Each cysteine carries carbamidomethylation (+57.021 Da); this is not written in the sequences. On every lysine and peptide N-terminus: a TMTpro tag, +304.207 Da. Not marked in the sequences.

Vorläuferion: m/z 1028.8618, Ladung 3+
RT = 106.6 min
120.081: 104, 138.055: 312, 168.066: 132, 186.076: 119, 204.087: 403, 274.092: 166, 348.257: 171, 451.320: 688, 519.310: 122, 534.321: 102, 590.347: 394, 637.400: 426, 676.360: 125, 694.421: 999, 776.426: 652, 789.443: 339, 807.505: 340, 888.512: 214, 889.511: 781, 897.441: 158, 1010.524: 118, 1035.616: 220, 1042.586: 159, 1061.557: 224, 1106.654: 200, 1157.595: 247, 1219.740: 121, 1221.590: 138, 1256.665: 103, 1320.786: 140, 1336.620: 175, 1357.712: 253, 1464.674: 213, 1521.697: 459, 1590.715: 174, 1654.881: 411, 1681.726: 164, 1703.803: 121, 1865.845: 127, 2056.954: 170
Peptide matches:
1. DVAWLGDCDQGCLALADLLGWK [99%]
Modified residues: only the fixed ones
Formula: C125[13C]14H216N30[15N]4O40S2
Calculated monoisotopic mass: 3083.5706 Da
Precursor mass error: -2.3 ppm
Intensity explained: 60%
Cleavages seen: 17 of 21
Protein: NAD-dependent protein deacetylase sirtuin-2 (Sirt2, Q5RJQ4)
Residues: 280-301
Measured neutral mass: 3083.564 Da
Order not shown by the fragments: D1-V2, G6-D7, L13-A14, D17-L18
Fragment assignments:
y1 451.320
b2 519.310
b3 590.347
y2 637.400
y3 694.421
b4 776.426
y4 807.505
b5 889.511
y6 1035.616
b7 1061.557
y7 1106.654
y8 1219.740
b8 1221.590
b9 1336.620
b10 1464.674
b11 1521.697
b12 1681.726
b14 1865.845

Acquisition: The sample originates from Rattus norvegicus. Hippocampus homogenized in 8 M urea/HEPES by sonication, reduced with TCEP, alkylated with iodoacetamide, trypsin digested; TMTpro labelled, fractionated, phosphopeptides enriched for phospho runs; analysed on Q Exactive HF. Conditions of this sample: material: hippocampus; time: aged (70 weeks old at start); tmt mix: ethanol gavage and water gavage rats; fraction: 8. Peptides were produced with trypsin as the protease. The measurements were made on Q Exactive HF.